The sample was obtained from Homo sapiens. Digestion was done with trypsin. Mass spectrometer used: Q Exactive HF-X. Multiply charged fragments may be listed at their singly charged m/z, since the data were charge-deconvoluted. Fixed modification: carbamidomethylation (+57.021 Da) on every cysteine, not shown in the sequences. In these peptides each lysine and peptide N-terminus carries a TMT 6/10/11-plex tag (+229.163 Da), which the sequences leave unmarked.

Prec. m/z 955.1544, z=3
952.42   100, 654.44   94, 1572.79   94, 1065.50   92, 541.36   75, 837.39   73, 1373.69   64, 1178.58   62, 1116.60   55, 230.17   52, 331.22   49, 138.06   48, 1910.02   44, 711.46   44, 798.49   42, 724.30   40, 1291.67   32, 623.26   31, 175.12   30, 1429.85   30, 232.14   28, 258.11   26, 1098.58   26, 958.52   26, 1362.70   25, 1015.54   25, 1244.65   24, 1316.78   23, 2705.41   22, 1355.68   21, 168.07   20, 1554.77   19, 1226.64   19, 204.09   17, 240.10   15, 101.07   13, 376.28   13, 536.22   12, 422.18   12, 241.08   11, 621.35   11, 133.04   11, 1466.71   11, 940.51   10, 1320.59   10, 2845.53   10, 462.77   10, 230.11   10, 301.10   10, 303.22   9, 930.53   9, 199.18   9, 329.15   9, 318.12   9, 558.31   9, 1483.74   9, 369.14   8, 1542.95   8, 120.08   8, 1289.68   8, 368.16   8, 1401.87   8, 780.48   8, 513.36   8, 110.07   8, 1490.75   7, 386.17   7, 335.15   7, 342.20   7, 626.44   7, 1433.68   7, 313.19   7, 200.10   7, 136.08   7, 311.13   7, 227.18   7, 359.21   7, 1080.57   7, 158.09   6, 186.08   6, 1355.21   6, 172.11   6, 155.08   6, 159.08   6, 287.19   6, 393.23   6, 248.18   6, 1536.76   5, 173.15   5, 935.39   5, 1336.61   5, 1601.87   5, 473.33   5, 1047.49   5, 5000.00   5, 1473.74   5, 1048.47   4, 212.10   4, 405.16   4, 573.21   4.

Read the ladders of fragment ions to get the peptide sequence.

At charge 3+, a precursor m/z of 955.1544 gives a neutral mass of 2862.441 Da.

The y series is read from the C-terminus and starts from water plus a proton (19.018):
y1 175.12: +156.10 = R
y2 335.15: +160.03 = C(+57.02)
y3 422.18: +87.03 = S
y4 536.22: +114.04 = N
y5 623.26: +87.04 = S
y6 724.30: +101.04 = T
y7 837.39: +113.09 = L/I
y8 952.42: +115.03 = D
y9 1065.50: +113.08 = L/I
y10 1178.58: +113.08 = L/I
y11 1291.67: +113.09 = L/I
y12 1362.70: +71.03 = A
y13 1490.75: +128.05 = Q
Taking the last y ion from MH+ leaves 1372.70 = a gap, left open

b series read N-terminus first; origin at a proton (1.007):
b1 331.22: +330.21 = T with the terminal +229.16
b3 541.36: +210.14 = possibly L/I + P (order not shown)
b4 654.44: +113.08 = L/I
b5 711.46: +57.02 = G
b6 798.49: +87.03 = S
b7 958.52: +160.03 = C(+57.02)
b8 1015.54: +57.02 = G
b9 1116.60: +101.06 = T
b10 1244.65: +128.05 = Q
b11 1373.69: +129.04 = E
b13 1572.79: +199.10 = possibly A + Q (order not shown)

Together the steps give T<210.14>LGSCGTQEQALLLDLTSNSCR, with each open stretch written as its mass. L is written for L/I.

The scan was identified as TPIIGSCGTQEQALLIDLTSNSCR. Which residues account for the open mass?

210.14 Da is PI, whose residues add up to 210.137.
Total: 2862.442 Da calculated, 2862.441 Da from the precursor.

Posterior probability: 0.99
Matched peaks:
y1: 175.12
y2: 335.15
y3: 422.18
y4: 536.22
y5: 623.26
y6: 724.30
y7: 837.39
y8: 952.42
y9: 1065.50
y10: 1178.58
y11: 1291.67
y12: 1362.70
y13: 1490.75
b1: 331.22
b3: 541.36
b4: 654.44
b5: 711.46
b6: 798.49
b7: 958.52
b8: 1015.54
b9: 1116.60
b10: 1244.65
b11: 1373.69
b13: 1572.79
y1-NH3: 158.09
y2-NH3: 318.12
y3-NH3: 405.16
y8-NH3: 935.39
y9-H2O: 1047.49
y9-NH3: 1048.47
y13-NH3: 1473.74
b6-H2O: 780.48
b7-H2O: 940.51
b9-H2O: 1098.58
b10-H2O: 1226.64
b11-H2O: 1355.68
b12-H2O: 1483.74
b13-H2O: 1554.77
a1: 303.22
a3: 513.36
a4: 626.44
a7: 930.53
GT internal: 159.08
QA-CO internal: 172.11
II-CO internal: 199.18
QA internal: 200.10
TQ-H2O internal: 212.10
II internal: 227.18
TQ internal: 230.11
QE-H2O internal: 240.10
QE internal: 258.11
EQA-H2O internal: 311.13
QAL internal: 313.19
EQA internal: 329.15
LID internal: 342.20
QEQ-H2O internal: 368.16
QEQ internal: 386.17
Q immonium: 101.07
C(cam) immonium: 133.04
cleaved tag: 230.17